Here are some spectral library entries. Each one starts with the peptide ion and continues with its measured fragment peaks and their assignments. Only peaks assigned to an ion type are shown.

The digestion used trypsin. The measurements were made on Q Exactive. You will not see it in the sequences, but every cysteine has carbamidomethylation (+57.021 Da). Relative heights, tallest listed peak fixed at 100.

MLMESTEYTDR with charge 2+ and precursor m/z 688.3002
217.14 | 100.0% a(2)+
1131.46 | 54.9% y(9)+
871.38 | 42.9% y(7)+
1000.43 | 42.0% y(8)+
245.13 | 36.7% b(2)+
104.05 | 35.4% M immonium
175.12 | 28.8% y(1)+
554.26 | 17.4% y(4)+
784.35 | 15.0% y(6)+
1244.54 | 11.0% y(10)+
261.09 | 10.9% ME internal
982.41 | 10.0% y(8)-H2O+
683.30 | 8.0% y(5)+
233.10 | 7.6% ME-CO internal
374.17 | 4.7% y(3)-NH3+
136.08 | 4.5% Y immonium
391.20 | 4.1% y(3)+
537.23 | 3.6% y(4)-NH3+
300.12 | 3.1% EST-H2O internal
102.06 | 3.0% E immonium
290.15 | 2.7% y(2)+
158.09 | 2.6% y(1)-NH3+
376.17 | 2.6% b(3)+
231.10 | 2.5% TE internal
112.09 | 2.4% R-NH3 immonium
1113.45 | 2.2% y(9)-H2O+
348.12 | 2.1% MES internal
273.12 | 2.0% y(2)-NH3+
330.11 | 1.7% MES-H2O internal
318.13 | 1.7% EST internal
217.08 | 1.4% ES internal
665.29 | 1.1% y(5)-H2O+
Probability: 0.99

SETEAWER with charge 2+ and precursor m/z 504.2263
189.09 | 100.0% a(2)+
791.37 | 98.8% y(6)+
175.12 | 96.6% y(1)+
561.28 | 88.7% y(4)+
217.08 | 49.3% b(2)+
690.32 | 42.1% y(5)+
490.24 | 34.5% y(3)+
102.06 | 18.6% E immonium
304.16 | 18.0% y(2)+
287.14 | 17.3% y(2)-NH3+
158.09 | 14.4% y(1)-NH3+
672.31 | 11.2% y(5)-H2O+
300.12 | 10.6% b(3)-H2O+
302.14 | 8.7% TEA internal
112.09 | 8.7% R-NH3 immonium
272.13 | 7.6% y(4)-H2O++
473.21 | 5.7% y(3)-NH3+
286.15 | 4.8% y(2)-H2O+
318.13 | 2.2% b(3)+
544.26 | 2.1% y(4)-NH3+
Probability: 0.99

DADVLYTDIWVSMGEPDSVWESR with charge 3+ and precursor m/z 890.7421
975.45 | 100.0% y(8)+
302.10 | 73.7% b(3)+
763.37 | 50.0% y(6)+
1161.52 | 46.1% y(10)+
187.07 | 34.0% b(2)+
159.09 | 31.2% W immonium
401.17 | 25.1% b(4)+
577.27 | 21.5% y(4)+
159.08 | 20.0% a(2)+
136.08 | 19.2% Y immonium
1379.59 | 18.7% y(12)+
262.15 | 18.6% y(2)+
373.17 | 15.6% a(4)+
514.25 | 13.5% b(5)+
187.11 | 10.6% VS internal
104.05 | 9.9% M immonium
169.10 | 9.5% VS-H2O internal
493.23 | 9.0% LYTD internal
878.40 | 8.9% y(7)+
175.12 | 8.9% y(1)+
380.15 | 8.4% YTD internal
191.09 | 8.2% SM-CO internal
1292.55 | 7.4% y(11)+
213.09 | 7.1% PD internal
219.08 | 6.5% SM internal
328.19 | 6.0% DVL internal
1104.50 | 5.8% y(9)+
276.10 | 5.6% SMG internal
391.19 | 5.5% y(3)+
185.09 | 4.9% PD-CO internal
300.12 | 4.6% PDS internal
277.16 | 4.3% LY internal
330.17 | 4.2% TDI internal
215.10 | 4.1% DV internal
258.16 | 4.1% WV-CO internal
265.12 | 4.0% YT internal
185.17 | 4.0% VL-CO internal
284.09 | 3.8% b(3)-H2O+
1006.48 | 3.6% b(9)+
229.12 | 3.6% DI internal
362.14 | 3.3% YTD-H2O internal
201.12 | 3.2% DI-CO internal
286.16 | 3.2% WV internal
676.34 | 3.0% y(5)+
102.06 | 2.9% E immonium
958.43 | 2.6% y(8)-NH3+
677.31 | 2.5% b(6)+
893.39 | 2.4% b(8)+
486.25 | 2.3% a(5)+
249.16 | 2.1% LY-CO internal
516.25 | 2.0% TDIW internal
213.16 | 1.9% VL internal
560.24 | 1.9% y(4)-NH3+
300.17 | 1.8% IW internal
405.14 | 1.8% SMGE internal
1144.49 | 1.8% y(10)-NH3+
158.09 | 1.7% y(1)-NH3+
318.11 | 1.7% MGE internal
585.26 | 1.7% PDSVW internal
Probability: 0.99